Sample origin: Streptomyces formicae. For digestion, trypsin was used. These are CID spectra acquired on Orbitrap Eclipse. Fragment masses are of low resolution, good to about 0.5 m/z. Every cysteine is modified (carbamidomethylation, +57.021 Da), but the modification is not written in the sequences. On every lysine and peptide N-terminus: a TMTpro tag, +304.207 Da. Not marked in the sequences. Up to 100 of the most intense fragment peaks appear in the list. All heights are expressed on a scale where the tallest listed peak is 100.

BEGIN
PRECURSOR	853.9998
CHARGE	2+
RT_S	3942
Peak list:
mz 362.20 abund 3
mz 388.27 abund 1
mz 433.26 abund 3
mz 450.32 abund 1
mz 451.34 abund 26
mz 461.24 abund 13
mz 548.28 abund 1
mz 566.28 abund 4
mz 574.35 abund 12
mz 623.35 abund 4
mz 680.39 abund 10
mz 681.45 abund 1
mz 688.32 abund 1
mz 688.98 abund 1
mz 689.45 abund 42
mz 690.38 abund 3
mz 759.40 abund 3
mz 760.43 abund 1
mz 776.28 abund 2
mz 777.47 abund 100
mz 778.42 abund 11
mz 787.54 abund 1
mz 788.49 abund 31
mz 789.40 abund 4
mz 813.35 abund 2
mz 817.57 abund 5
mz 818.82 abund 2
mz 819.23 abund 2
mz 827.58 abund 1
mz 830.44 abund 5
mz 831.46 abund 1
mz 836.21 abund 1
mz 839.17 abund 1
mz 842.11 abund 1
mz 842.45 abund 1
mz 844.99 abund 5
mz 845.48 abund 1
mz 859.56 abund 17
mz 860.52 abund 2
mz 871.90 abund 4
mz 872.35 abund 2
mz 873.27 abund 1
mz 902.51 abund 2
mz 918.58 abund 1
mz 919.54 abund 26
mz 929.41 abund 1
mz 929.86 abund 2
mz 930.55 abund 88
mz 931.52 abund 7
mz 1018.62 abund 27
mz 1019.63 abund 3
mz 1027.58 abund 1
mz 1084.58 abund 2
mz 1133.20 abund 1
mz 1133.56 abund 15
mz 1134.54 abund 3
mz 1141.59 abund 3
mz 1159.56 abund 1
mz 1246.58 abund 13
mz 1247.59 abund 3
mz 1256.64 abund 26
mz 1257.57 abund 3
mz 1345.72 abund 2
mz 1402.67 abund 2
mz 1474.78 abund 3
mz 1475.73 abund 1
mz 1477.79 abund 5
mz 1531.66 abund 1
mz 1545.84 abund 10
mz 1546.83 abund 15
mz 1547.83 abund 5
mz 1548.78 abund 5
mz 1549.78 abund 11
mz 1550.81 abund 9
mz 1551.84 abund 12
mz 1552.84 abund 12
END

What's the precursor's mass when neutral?
From (m/z − 1.00728) × 2 we get 1705.985 Da.

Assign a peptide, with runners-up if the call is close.
GVIDVAAPGGDK
Confidence: 99%

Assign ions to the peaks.
b1 = 362.20 | y1 = 451.34 | b2 = 461.24 | y2 = 566.28 | b3 = 574.35 | y3 = 623.35 | y4 = 680.39 | y4 13C = 681.45 | b4 = 689.45 | b4 13C = 690.38 | y5-18 = 759.40 | y5 = 777.47 | y5 13C = 778.42 | b5 = 788.49 | b5 13C = 789.40 | y6-18 = 830.44 | prec-18^2+ = 844.99 | b6 = 859.56 | b6 13C = 860.52 | y7 = 919.54 | b7 = 930.55 | b7 13C = 931.52 | y8 = 1018.62 | y8 13C = 1019.63 | b8 = 1027.58 | y9 = 1133.56 | y9 13C = 1134.54 | b10 = 1141.59 | y10 = 1246.58 | y10 13C = 1247.59 | b11 = 1256.64 | b11 13C = 1257.57 | y11 = 1345.72

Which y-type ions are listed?
y1, y2, y3, y4, y5, y7, y8, y9, y10 and y11.